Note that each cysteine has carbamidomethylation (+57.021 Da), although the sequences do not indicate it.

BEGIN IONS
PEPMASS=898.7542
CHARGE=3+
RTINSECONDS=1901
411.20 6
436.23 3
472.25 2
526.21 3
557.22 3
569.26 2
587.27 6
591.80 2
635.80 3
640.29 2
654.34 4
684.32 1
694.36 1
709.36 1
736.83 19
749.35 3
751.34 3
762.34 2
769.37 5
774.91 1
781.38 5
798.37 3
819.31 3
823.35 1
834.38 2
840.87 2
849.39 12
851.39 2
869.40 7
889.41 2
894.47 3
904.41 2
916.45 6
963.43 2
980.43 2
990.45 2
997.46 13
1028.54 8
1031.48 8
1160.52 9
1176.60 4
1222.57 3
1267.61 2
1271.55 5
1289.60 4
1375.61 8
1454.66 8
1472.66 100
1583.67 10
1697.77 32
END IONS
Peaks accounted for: y4 436.23; y6 +AF 654.34; y7 +D 769.37; y8 +F 916.45; y9 +D 1031.48; y10 +E 1160.52; y12 +SQ 1375.61; y13 +P 1472.66; y13^2 736.83; y15 +PQ 1697.77; y15^2 849.39; b4 472.25; b5 +D 587.27; b6 +P 684.32; b7 +N 798.37; b8 +A 869.40; b9 +Q 997.46; b11 +PQ 1222.57; y11-NH3 1271.55; y13-H2O 1454.66; y14-NH3 1583.67; y15-NH3^2 840.87; y16-H2O^2 904.41; b5-H2O 569.26; b8-H2O 851.39; b9-NH3 980.43; int(PNAQ) 411.20; int(PSQED) 557.22
Plausible peptides: {"TQIEDPNAQPQPSQEDFDAFTSTK": "good, 90%"}
Precursor error: +11.7 ppm
Explained intensity: 83%
Measured neutral mass: 2693.241 Da
Order taken from the database: T1-E4, P10-Q11, S13-Q14, A19-F20, T21-K24

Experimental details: The sample originates from Arabidopsis thaliana. Proteins were proteolysed with trypsin. Spectra were acquired on Q Exactive.